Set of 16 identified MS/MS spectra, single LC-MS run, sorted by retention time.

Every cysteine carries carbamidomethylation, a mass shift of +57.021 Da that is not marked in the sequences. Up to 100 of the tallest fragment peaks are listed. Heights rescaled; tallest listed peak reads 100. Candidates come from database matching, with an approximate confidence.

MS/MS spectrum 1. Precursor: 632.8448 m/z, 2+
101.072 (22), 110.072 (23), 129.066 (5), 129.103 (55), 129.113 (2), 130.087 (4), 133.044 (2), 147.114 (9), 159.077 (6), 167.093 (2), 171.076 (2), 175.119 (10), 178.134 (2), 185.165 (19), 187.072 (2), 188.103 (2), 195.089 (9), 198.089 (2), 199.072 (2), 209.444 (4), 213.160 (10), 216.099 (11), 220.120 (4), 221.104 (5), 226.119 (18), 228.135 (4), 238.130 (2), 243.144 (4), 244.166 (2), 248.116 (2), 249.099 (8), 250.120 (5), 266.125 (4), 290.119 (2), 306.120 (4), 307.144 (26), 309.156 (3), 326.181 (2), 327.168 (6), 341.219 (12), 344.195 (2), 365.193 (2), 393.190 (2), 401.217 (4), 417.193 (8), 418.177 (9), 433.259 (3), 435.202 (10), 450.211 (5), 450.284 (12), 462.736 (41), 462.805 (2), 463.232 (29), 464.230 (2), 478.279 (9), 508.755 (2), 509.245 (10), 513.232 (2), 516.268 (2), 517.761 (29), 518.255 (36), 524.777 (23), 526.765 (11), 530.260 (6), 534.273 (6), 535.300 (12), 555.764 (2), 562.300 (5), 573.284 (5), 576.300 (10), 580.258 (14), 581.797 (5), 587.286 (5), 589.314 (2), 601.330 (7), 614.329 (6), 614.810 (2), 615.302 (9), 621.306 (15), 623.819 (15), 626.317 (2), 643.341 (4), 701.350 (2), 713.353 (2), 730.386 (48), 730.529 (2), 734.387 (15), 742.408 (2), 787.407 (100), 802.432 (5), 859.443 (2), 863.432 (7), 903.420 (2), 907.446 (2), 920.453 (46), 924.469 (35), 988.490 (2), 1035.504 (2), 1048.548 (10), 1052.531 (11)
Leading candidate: LVQHGPAVSSNR (confidence 0.99)
Peak identities: immonium Q (101.07); immonium H (110.07); immonium R (129.11); internal-HG-CO (167.09); y1 (175.12); a2 (185.17); internal-HG (195.09); b2 (213.16); internal-GPA (226.12); internal-VQ (228.14); internal-QH-CO (238.13); internal-QH (266.13); b3 (341.22); internal-VQH (365.19); a4 (450.28); y9^2 (462.74); y4 (463.23); b4 (478.28); y10-H2O^2 (517.76); y10-NH3^2 (518.26); y10^2 (526.77); b5 (535.30); y5 (562.30); y11^2 (576.30); y7-NH3 (713.35); y7 (730.39); y8 (787.41); y9-NH3 (907.45); y9 (924.47); y10-NH3 (1035.50); y10 (1052.53)
Likely interfering peptide: TNKGELSVQCK (2+), giving y1 (147.11); b2 (216.10); y2 (307.14); b3 (344.20); b4 (401.22); y3 (435.20); b5 (530.26); y4 (534.27); y5 (621.31); b6 (643.34); y6 (734.39); y7 (863.43); y8 (920.45); y9 (1048.55)

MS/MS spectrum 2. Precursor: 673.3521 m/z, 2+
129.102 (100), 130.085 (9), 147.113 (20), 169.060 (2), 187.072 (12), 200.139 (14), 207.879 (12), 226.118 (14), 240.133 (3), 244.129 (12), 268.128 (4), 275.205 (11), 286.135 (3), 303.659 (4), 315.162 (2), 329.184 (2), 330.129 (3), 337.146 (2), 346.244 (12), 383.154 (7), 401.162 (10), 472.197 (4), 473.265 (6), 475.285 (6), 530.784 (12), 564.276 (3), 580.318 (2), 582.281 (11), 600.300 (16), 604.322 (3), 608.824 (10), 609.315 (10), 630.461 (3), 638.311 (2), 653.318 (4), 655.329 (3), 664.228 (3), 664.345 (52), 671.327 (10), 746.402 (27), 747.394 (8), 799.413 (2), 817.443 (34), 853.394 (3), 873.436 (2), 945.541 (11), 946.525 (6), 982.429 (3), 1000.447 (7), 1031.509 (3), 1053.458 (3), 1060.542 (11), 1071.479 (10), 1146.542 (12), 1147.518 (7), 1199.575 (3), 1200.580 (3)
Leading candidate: EGVDKAAAEEAKK (confidence 0.99)
Peak identities: y1-H2O (129.10); y1-NH3 (130.09); y1 (147.11); b2-H2O (169.06); b2 (187.07); internal-KA (200.14); internal-DK (244.13); b3-H2O (268.13); y2 (275.21); b3 (286.14); internal-DKA (315.16); y6-H2O^2 (329.18); internal-AEE (330.13); y3 (346.24); b4-H2O (383.15); b4 (401.16); y9^2 (473.27); y4 (475.29); y10^2 (530.78); y11^2 (580.32); b6-H2O (582.28); b6 (600.30); y5 (604.32); y12^2 (608.82); b7-H2O (653.32); precursor-H2O^2 (664.35); b7 (671.33); y7 (746.40); y8-H2O (799.41); y8 (817.44); b9-H2O (853.39); y9 (945.54); b10-H2O (982.43); b10 (1000.45); b11-H2O (1053.46); y10 (1060.54); b11 (1071.48); b12 (1199.58); b12+i (1200.58)

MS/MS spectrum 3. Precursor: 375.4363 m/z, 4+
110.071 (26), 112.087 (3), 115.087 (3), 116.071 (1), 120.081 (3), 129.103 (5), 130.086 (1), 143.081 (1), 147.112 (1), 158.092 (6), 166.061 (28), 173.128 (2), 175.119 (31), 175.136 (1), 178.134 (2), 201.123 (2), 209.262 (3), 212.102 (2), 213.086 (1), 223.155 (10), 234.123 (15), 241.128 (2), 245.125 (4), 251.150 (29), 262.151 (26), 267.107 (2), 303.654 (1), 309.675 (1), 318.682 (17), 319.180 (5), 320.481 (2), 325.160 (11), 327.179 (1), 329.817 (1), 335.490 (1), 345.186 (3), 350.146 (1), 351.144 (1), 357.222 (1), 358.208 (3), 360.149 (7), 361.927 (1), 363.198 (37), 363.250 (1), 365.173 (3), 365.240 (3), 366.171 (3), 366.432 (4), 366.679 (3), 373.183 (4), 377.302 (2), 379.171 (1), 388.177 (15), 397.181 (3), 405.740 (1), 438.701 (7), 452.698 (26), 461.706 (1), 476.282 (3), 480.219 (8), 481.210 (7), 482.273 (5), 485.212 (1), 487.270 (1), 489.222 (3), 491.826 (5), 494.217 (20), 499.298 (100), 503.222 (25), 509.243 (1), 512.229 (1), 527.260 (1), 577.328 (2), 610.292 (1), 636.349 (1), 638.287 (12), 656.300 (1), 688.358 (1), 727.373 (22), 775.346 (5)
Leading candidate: EGRPSEHETLTSR (confidence 0.99)
Peak identities: immonium H (110.07); immonium R-NH3 (112.09); y1-NH3 (158.09); y1 (175.12); b4-NH3^2 (212.10); y2-NH3 (245.13); y2 (262.15); internal-EH (267.11); b3-H2O (325.16); y3-H2O (345.19); y3 (363.20); b7-H2O^2 (388.18); b7^2 (397.18); b8-H2O^2 (452.70); b8^2 (461.71); y4 (476.28); b9-H2O^2 (503.22); b5-H2O (509.24); b9^2 (512.23); b5 (527.26); y5 (577.33); b11-H2O^2 (610.29); b6-H2O (638.29); b6 (656.30); y6-H2O (688.36); b7-H2O (775.35)

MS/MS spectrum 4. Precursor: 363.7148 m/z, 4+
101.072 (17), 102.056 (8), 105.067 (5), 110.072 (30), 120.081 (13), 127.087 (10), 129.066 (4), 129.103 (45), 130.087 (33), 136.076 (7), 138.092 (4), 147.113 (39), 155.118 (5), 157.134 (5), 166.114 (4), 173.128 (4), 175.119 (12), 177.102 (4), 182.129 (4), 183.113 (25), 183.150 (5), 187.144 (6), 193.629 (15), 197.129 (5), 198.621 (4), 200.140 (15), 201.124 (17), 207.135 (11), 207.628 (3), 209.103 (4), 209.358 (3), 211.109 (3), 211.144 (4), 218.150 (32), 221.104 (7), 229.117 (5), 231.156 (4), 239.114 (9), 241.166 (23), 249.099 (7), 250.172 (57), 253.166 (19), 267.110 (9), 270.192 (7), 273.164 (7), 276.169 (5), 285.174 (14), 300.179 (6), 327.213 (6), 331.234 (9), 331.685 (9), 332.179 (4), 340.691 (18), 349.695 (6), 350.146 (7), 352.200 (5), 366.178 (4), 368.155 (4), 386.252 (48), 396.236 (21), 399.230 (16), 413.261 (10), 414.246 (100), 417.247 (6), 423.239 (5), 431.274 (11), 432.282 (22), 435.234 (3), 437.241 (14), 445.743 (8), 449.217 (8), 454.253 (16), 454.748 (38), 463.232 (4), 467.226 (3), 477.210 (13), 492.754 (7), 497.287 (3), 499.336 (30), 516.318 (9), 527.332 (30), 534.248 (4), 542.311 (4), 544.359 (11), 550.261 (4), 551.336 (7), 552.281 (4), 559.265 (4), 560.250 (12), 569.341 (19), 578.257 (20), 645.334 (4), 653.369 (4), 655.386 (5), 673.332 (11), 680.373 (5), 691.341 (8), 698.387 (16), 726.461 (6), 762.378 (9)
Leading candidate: LRGSLQVEHTIAK (confidence 0.99)
Peak identities: immonium Q (101.07); immonium E (102.06); immonium H (110.07); b2-NH3^2 (127.09); y1-H2O (129.10); y1-NH3 (130.09); y1 (147.11); b4-H2O^2 (198.62); y2-H2O (200.14); y2-NH3 (201.12); b4^2 (207.63); internal-VE-H2O (211.11); y2 (218.15); internal-HT-H2O (221.10); internal-VE (229.12); internal-HT (239.11); internal-EH-H2O (249.10); b2-NH3 (253.17); internal-EH (267.11); b2 (270.19); y5-H2O^2 (276.17); y5^2 (285.17); b3 (327.21); y3 (331.23); y6-H2O^2 (340.69); y6^2 (349.70); internal-EHT-H2O (350.15); internal-HTI (352.20); internal-VEH (366.18); internal-EHT (368.16); a4 (386.25); b4-H2O (396.24); y7^2 (399.23); b4 (414.25); y4 (432.28); y8-H2O^2 (454.25); y8-NH3^2 (454.75); internal-VEHT (467.23); a5 (499.34); b5 (527.33); y5-H2O (551.34); y5 (569.34); b12^2 (653.37); b6 (655.39); y6-H2O (680.37); y6 (698.39)

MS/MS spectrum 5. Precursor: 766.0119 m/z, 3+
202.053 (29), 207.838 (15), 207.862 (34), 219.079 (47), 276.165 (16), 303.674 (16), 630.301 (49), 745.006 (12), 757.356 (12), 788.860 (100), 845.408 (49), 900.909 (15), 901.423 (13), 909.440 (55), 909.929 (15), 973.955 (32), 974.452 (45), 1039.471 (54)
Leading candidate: AM[Oxidation]MEQLSTEPVTDRDGNETR (confidence 0.90)
Peak identities: b2 (219.08); y2 (276.17); y11^2 (630.30); y14^2 (788.86); y15^2 (845.41); y16-NH3^2 (900.91); y16^2 (909.44); y17^2 (973.96); y17^2+i (974.45); y18^2 (1039.47)

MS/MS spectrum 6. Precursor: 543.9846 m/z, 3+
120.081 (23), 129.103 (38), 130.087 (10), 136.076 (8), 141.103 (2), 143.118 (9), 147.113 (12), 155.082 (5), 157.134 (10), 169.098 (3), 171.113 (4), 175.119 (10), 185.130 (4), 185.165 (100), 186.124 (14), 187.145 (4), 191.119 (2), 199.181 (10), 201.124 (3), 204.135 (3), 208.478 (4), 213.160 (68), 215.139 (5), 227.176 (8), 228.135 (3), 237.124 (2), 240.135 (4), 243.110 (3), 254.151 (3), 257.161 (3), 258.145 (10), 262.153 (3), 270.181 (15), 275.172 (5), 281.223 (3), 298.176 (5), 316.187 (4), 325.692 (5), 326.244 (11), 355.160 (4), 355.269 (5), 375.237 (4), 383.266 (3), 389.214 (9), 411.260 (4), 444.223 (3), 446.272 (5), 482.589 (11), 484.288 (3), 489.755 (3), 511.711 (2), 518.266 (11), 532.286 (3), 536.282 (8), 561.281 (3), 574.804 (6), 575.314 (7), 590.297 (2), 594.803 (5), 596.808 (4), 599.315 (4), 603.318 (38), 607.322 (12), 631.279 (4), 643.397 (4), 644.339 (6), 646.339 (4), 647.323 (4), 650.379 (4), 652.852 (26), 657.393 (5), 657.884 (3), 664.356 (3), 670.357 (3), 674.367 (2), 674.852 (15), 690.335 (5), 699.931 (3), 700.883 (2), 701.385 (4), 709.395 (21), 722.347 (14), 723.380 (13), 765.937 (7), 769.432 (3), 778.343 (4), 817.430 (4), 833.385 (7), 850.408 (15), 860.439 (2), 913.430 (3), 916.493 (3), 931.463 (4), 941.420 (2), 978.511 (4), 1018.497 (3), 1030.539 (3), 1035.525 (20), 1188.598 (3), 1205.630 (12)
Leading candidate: VLLVGLGKQDAFNQK (confidence 0.99)
Peak identities: immonium F (120.08); y1-H2O (129.10); y1-NH3 (130.09); internal-GL-CO (143.12); y1 (147.11); internal-GL (171.11); a2 (185.17); internal-GK (186.12); internal-LL-CO (199.18); b2 (213.16); internal-LL (227.18); internal-GLG (228.14); internal-NQ (243.11); y2-H2O (257.16); y2-NH3 (258.15); internal-LVG (270.18); y2 (275.17); b3 (326.24); internal-LLVG (383.27); y3 (389.21); y8^2 (489.76); y9^2 (518.27); y4 (536.28); y10^2 (574.80); y5-NH3 (590.30); y11-NH3^2 (594.80); y11^2 (603.32); y5 (607.32); y12-NH3^2 (644.34); y12^2 (652.85); y13-NH3^2 (700.88); y13-NH3^2+i (701.39); y13^2 (709.40); y6 (722.35); y14^2 (765.94); y7-NH3 (833.39); y7 (850.41); y8 (978.51); y9-NH3 (1018.50); y9 (1035.53); y11-NH3 (1188.60); y11 (1205.63)

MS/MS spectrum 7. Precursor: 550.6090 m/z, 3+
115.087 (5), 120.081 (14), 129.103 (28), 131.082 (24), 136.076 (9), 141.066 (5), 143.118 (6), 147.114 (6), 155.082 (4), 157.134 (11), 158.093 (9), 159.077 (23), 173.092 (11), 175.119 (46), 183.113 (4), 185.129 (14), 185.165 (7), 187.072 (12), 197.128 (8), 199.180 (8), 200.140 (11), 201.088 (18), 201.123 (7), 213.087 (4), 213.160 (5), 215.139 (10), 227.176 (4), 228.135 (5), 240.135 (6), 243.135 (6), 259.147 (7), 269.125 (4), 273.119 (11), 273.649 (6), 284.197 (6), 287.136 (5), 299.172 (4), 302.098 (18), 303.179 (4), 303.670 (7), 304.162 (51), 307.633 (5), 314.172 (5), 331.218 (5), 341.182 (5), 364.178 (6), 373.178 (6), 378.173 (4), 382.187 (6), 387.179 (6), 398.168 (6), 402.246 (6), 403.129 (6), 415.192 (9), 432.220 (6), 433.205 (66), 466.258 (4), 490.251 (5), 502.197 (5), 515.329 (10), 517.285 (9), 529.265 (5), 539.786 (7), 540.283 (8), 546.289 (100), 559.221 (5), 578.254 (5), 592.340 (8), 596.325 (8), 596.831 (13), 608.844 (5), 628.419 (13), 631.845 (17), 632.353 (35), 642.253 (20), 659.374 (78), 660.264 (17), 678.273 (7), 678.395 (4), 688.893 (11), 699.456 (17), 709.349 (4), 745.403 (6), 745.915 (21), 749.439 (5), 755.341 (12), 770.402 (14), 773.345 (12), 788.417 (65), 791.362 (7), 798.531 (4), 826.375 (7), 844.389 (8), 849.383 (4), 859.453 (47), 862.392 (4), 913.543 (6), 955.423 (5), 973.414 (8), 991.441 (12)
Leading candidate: EKM[Oxidation]DGTLAELLEER (confidence 0.99)
Peak identities: internal-GT-CO (131.08); internal-GT-H2O (141.07); internal-LA-CO (157.13); y1-NH3 (158.09); internal-GT (159.08); internal-AE-CO (173.09); y1 (175.12); internal-LA (185.13); internal-TL-H2O (197.13); internal-LL-CO (199.18); internal-AE (201.09); internal-TL (215.14); internal-LL (227.18); b2-H2O (240.14); internal-EL (243.14); y4^2 (273.65); y2-NH3 (287.14); y2 (304.16); internal-LAE (314.17); b3-CH4SO (341.18); b7-H2O^2 (387.18); y3-H2O (415.19); y3 (433.21); b4-H2O (502.20); y4-NH3 (529.27); y4 (546.29); b5-H2O (559.22); y5 (659.37); b6-H2O (660.26); b6 (678.27); y6-H2O (770.40); b7-H2O (773.35); y6 (788.42); b7 (791.36); b8-H2O (844.39); y7 (859.45); b8 (862.39); b9 (991.44)

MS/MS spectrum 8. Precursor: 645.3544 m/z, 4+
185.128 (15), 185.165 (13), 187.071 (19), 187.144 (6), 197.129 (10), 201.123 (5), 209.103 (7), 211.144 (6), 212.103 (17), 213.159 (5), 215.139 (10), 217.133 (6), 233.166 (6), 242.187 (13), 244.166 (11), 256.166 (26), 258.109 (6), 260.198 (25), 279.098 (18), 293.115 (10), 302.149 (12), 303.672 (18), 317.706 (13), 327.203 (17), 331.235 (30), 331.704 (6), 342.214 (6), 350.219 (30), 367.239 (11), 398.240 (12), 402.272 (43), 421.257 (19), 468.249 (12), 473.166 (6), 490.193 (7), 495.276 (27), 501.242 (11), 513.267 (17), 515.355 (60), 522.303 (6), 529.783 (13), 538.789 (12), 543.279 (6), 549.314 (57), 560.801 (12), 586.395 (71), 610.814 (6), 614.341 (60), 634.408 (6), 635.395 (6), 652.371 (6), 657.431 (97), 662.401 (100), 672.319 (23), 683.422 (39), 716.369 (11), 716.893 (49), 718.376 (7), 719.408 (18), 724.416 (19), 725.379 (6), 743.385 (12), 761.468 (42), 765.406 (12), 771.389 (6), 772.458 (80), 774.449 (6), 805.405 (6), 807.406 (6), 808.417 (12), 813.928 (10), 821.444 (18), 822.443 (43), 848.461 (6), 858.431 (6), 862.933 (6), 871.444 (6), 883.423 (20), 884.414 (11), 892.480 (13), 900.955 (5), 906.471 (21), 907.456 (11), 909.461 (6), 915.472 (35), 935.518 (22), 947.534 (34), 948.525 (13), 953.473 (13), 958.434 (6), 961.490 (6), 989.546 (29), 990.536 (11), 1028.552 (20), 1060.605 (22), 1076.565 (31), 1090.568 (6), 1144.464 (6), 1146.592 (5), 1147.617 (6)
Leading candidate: VIHAQLVGEIKDEPNYDAALAALK (confidence 0.99)
Peak identities: internal-AL (185.13); a2 (185.17); internal-GE (187.07); internal-HA (209.10); internal-PN (212.10); b2 (213.16); y2-H2O (242.19); internal-AAL (256.17); internal-DAA (258.11); y2 (260.20); internal-YD (279.10); internal-AALA (327.20); y3 (331.24); b6^2 (331.70); b3 (350.22); internal-QLVG (398.24); y4 (402.27); b4 (421.26); internal-PNYD (490.19); y5 (515.36); b10-NH3^2 (522.30); b5 (549.31); y6 (586.40); a6 (634.41); b12^2 (652.37); y7 (657.43); b6 (662.40); b13^2 (716.89); b7 (761.47); y8 (772.46); b15-NH3^2 (813.93); b15^2 (822.44); y17-NH3^2 (900.96); y17^2 (909.46); y9 (935.52); b9 (947.53); b17^2 (961.49); b10 (1060.61)

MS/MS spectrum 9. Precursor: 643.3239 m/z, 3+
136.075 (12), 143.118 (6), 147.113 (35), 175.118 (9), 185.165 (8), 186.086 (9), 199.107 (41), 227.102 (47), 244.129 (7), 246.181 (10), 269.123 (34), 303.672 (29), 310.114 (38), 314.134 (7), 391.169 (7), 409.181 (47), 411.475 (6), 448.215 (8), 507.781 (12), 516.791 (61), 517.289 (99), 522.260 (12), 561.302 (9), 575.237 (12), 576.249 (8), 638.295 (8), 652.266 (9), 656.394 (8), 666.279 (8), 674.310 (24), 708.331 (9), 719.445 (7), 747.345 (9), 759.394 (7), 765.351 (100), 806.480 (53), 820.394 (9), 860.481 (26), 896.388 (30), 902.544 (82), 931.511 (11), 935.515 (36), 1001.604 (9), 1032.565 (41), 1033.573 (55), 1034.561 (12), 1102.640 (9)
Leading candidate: GDHVIDAGMPESFNVLVK (confidence 0.99)
Peak identities: y1 (147.11); internal-PE-CO (199.11); internal-PE (227.10); y2 (246.18); b3 (310.11); internal-PES (314.13); b4-H2O (391.17); b4 (409.18); internal-SFNV (448.22); y9-H2O^2 (507.78); y9^2 (516.79); b5 (522.26); internal-PESFNV (674.31); b7 (708.33); y6 (719.45); b8-H2O (747.35); b8 (765.35); y7 (806.48); b9 (896.39); y8 (935.52); y9 (1032.57)

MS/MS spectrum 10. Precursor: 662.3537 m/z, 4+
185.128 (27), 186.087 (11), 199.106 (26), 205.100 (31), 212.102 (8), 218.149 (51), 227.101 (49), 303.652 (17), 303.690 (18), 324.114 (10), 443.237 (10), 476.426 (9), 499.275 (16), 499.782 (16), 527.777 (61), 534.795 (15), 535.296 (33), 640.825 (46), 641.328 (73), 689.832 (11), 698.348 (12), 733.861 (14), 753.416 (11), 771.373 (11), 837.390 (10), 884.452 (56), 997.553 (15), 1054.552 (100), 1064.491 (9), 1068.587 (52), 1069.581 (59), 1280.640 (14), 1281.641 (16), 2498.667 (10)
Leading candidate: TMGDRPLILALANPEPEIRPEDAK (confidence 0.90)
Peak identities: internal-LA (185.13); internal-AN (186.09); internal-PE-CO (199.11); a2 (205.10); internal-NP (212.10); y2 (218.15); internal-PE (227.10); b9^2 (499.28); y9^2 (527.78); b10^2 (534.80); y11^2 (640.83); y6-NH3 (698.35); b7 (771.37); b8 (884.45); b9 (997.55); y9 (1054.55); b10 (1068.59); b10+i (1069.58); y11 (1280.64); y11+i (1281.64)

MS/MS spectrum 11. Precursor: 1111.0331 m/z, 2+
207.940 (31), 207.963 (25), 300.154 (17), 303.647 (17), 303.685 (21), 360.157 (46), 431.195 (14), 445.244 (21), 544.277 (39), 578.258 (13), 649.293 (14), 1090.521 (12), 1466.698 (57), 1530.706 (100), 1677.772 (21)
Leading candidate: MLDLAFPDDIAEQLGM[Oxidation]NPSK (confidence 0.90)
Peak identities: internal-DLA (300.15); b3 (360.16); y4 (445.24); b5 (544.28); y6 (649.29); y10 (1090.52); y14-CH4SO (1466.70); y14 (1530.71); y15 (1677.77)

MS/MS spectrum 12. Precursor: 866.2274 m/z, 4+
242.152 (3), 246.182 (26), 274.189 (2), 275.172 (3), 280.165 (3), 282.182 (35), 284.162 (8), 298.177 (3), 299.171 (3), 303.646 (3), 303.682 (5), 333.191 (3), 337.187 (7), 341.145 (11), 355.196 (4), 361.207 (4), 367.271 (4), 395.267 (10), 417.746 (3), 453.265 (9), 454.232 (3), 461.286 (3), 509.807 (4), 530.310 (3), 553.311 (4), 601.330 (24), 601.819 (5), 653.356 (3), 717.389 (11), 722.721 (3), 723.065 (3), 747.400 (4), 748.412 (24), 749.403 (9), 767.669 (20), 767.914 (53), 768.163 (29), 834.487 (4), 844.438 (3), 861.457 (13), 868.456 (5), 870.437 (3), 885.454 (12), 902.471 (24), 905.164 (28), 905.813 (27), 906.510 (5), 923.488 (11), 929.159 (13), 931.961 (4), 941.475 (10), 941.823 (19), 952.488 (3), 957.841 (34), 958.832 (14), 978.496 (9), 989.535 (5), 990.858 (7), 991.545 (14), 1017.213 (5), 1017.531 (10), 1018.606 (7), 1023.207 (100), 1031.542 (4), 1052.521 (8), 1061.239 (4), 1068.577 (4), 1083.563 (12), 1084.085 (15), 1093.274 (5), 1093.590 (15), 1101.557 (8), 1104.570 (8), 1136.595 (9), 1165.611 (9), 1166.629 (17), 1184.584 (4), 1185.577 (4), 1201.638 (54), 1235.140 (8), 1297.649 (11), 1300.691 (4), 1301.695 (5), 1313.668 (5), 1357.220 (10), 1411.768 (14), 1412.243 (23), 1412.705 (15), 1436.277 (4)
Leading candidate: ALPLPVSAPFHSSLLKPASDQLRDYLANVDVK (confidence 0.90)
Peak identities: y2 (246.18); b3 (282.18); internal-PVS (284.16); internal-LAN (299.17); internal-PVSA (355.20); y3 (361.21); a4 (367.27); b4 (395.27); y11^2 (653.36); y12^2 (717.39); y16^2 (902.47); y24^3 (905.16); y26^3 (957.84); y27^3 (990.86); y28^3 (1023.21); y30^3 (1093.27); y21^2 (1166.63); y22^2 (1235.14); y24^2 (1357.22); y26^2 (1436.28)

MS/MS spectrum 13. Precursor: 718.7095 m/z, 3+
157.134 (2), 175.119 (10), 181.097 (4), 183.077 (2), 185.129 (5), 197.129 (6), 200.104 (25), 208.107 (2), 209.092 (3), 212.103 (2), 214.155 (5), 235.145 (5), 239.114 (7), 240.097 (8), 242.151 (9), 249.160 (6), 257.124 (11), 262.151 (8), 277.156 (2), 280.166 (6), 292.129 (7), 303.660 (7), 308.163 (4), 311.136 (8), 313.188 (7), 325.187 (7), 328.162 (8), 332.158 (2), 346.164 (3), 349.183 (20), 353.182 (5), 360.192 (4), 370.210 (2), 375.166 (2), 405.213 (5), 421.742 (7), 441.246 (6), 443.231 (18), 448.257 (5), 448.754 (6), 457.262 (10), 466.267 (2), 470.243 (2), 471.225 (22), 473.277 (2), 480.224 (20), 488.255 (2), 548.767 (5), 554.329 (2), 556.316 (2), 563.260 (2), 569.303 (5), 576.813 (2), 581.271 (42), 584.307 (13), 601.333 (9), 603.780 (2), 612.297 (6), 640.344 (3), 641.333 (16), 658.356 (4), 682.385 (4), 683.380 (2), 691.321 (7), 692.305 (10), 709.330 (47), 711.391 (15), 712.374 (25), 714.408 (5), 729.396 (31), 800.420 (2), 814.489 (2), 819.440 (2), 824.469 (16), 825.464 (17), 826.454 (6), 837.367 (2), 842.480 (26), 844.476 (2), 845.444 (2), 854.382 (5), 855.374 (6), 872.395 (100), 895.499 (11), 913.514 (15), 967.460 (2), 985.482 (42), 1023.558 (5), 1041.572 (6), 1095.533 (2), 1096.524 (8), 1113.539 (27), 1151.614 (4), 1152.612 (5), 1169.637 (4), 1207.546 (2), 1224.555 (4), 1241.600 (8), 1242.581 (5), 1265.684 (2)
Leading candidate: QPVYLGALAQQLYQTMSSR (confidence 0.99)
Peak identities: internal-AL-CO (157.13); y1 (175.12); internal-AL (185.13); internal-PV (197.13); internal-AQ (200.10); b2-H2O (208.11); b2-NH3 (209.09); internal-QL-CO (214.16); internal-QL (242.15); internal-YL-CO (249.16); internal-QQ (257.12); y2 (262.15); internal-YL (277.16); internal-YQ (292.13); b3-NH3 (308.16); internal-LAQ (313.19); b3 (325.19); internal-AQQ (328.16); y3-NH3 (332.16); y6-H2O^2 (346.16); y3 (349.18); internal-PVY (360.19); internal-QQL (370.21); internal-QLY (405.21); internal-LAQQ (441.25); b4-H2O (470.24); b4-NH3 (471.23); internal-PVYL (473.28); y4 (480.22); b4 (488.26); y5-H2O (563.26); y5 (581.27); b5-NH3 (584.31); b5 (601.33); y10-H2O^2 (612.30); b6-H2O (640.34); b6-NH3 (641.33); b6 (658.36); y6-H2O (691.32); y6-NH3 (692.31); y6 (709.33); b7-H2O (711.39); b7-NH3 (712.37); b7 (729.40); a8 (814.49); b8-H2O (824.47); b8 (842.48); y7-H2O (854.38); y7-NH3 (855.37); y7 (872.40); b9-H2O (895.50); b9 (913.51); y8-H2O (967.46); y8 (985.48); b10-H2O (1023.56); b10 (1041.57); y9-H2O (1095.53); y9-NH3 (1096.52); y9 (1113.54); b11-H2O (1151.61); b11-NH3 (1152.61); b11 (1169.64); y10-NH3 (1224.56); y10 (1241.60); b12-NH3 (1265.68)

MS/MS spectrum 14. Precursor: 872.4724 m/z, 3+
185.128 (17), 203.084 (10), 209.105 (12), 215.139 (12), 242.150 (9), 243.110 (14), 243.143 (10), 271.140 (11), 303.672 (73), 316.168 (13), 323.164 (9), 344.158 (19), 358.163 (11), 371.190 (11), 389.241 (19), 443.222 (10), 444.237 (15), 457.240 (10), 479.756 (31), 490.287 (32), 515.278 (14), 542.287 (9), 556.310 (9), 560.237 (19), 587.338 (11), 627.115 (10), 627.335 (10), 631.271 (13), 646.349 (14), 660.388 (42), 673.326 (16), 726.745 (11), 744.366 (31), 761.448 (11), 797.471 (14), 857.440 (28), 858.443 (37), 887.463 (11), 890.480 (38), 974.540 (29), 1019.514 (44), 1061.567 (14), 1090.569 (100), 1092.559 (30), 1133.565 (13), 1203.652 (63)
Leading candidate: AMLEDIAILTGGQVIAEETGLTLEK (confidence 0.99)
Peak identities: internal-IA (185.13); b2 (203.08); internal-LT (215.14); internal-GGQ (243.11); b3 (316.17); internal-TGGQ (344.16); internal-LED (358.16); y3 (389.24); y4 (490.29); b5 (560.24); y6 (660.39); b6 (673.33); b7 (744.37); y7 (761.45); b8 (857.44); y8 (890.48); y9 (1019.51); y10 (1090.57); y11 (1203.65)

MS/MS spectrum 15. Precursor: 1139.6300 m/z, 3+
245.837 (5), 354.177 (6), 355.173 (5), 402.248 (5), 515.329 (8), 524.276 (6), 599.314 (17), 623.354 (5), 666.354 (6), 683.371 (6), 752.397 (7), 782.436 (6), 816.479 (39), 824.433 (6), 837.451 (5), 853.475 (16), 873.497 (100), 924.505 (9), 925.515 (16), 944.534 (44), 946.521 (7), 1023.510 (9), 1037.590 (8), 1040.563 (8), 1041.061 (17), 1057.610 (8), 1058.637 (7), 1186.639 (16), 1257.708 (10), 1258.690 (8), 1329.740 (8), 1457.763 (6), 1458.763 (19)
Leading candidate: QLAEQIVAALTAQPGAQGLVEAAEIAGPGFINLR (confidence 0.90)
Peak identities: internal-AQPG (354.18); y3 (402.25); y4 (515.33); b6-NH3 (666.35); b6 (683.37); b7 (782.44); y7 (816.48); b8 (853.48); y8 (873.50); b9 (924.51); y9 (944.53); b10 (1037.59); y21^2 (1040.56); y21^2+i (1041.06); y10 (1057.61); y11 (1186.64); y12 (1257.71); y14 (1457.76)

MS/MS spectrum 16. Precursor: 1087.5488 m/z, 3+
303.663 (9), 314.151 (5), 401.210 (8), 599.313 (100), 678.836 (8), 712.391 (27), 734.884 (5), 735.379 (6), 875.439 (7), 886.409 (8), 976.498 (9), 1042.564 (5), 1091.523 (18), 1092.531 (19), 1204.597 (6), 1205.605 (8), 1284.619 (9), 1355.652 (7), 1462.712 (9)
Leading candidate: LALEGDTGELGEVAIMSLADALDTYIPTPER (confidence 0.90)
Peak identities: y3 (401.21); y5 (599.31); y6 (712.39); b9 (886.41); y8 (976.50); y9 (1091.52); y9+i (1092.53); y10 (1204.60); y10+i (1205.61); b13 (1284.62); b14 (1355.65)

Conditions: The sample originates from Burkholderia sp. H5.7(2011). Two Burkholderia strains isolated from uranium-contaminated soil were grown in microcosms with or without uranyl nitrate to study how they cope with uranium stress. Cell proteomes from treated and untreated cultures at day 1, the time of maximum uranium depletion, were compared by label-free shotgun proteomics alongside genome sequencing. Peptides were generated by digestion with trypsin. The instrument was Q Exactive.